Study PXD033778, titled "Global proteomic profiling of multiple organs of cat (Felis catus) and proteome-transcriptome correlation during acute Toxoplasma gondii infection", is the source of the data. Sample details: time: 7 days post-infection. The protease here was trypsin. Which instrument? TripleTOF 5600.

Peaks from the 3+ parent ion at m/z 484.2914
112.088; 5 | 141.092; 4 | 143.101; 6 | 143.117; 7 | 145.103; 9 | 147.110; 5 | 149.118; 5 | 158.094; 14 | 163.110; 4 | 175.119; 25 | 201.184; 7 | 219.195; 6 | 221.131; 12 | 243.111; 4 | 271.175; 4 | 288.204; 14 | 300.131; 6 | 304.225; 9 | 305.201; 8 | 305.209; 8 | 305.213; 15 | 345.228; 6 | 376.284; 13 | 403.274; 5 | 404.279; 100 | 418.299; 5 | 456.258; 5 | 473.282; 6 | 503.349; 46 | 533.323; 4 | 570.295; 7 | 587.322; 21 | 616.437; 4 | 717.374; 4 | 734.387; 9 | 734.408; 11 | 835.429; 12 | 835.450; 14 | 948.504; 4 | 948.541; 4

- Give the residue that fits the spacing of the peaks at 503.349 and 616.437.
  Gap 113.088: leucine or isoleucine (L/I), residue mass 113.084.

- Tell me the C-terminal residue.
  The residue is arginine (R).

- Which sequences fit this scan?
  [+304.2054]-VVITFNQGLR 0.99

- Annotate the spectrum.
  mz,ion
175.119,y1
288.204,y2
345.228,y3
473.282,y4
587.322,y5
734.387,y6
835.450,y7
948.541,y8
404.279,b1
503.349,b2
616.437,b3
158.094,y1-NH3
271.175,y2-NH3
456.258,y4-NH3
570.295,y5-NH3
717.374,y6-NH3
376.284,a1
243.111,int(NQ)
300.131,int(NQG)
112.088,immonium R-NH3
305.213,intact tag

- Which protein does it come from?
  Acetyl-coenzyme A synthetase (ACSS1, A0ABI7VY41), residues 278 to 287.